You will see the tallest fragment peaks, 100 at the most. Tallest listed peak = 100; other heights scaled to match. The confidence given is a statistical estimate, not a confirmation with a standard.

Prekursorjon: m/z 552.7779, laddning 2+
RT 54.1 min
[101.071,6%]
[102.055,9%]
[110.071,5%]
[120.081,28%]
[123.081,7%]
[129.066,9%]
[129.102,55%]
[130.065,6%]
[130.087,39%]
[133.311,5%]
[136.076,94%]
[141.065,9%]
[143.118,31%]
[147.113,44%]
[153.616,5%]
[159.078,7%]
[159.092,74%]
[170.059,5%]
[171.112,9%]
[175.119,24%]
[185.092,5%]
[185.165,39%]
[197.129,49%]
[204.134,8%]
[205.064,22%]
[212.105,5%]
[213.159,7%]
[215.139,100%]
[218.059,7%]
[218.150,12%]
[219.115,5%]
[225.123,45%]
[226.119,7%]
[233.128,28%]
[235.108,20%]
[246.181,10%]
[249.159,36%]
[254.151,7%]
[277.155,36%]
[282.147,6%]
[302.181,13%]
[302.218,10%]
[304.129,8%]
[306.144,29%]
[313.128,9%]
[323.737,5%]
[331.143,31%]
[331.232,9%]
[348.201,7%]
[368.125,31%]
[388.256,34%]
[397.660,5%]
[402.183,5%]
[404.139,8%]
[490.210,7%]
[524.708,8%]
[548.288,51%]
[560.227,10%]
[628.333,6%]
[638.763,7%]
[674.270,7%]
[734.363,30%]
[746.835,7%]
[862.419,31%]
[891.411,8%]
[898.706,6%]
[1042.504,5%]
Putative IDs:
1. ELGAWC[Carbamidomethyl]GLAK (firm, 99%)
Mods: carbamidomethylation on C6
Theoretical neutral mass: 1103.5434 Da
Mass error: -1.9 ppm
Bond coverage: 7 of 9
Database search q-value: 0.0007
Protein: 40S ribosomal protein S12 (PTTT1_LOCUS1961, A0A8J9SUL4)
Protein's organism: Phaeodactylum tricornutum
Annotated peaks: 102.055 -> a1, 129.102 -> y1-H2O, 130.087 -> y1-NH3, 147.113 -> y1, 159.092 -> imm. W, 215.139 -> a2, 218.150 -> y2, 225.123 -> b2-H2O, 282.147 -> b3-H2O, 331.143 -> int C[Carbamidomethyl]GL, 331.232 -> y3, 388.256 -> y4, 402.183 -> int C[Carbamidomethyl]GLA, 404.139 -> int WC[Carbamidomethyl]G, 548.288 -> y5, 734.363 -> y6, 862.419 -> y8

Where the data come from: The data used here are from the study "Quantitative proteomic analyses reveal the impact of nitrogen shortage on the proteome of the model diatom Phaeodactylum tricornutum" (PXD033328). The sample was prepared from Phaeodactylum tricornutum. Recorded for this sample: strain: Pt1 CCMP2561; material: cells; time: 7 days. The proteins had been digested by trypsin. Fragmentation: HCD; instrument: Q Exactive HF.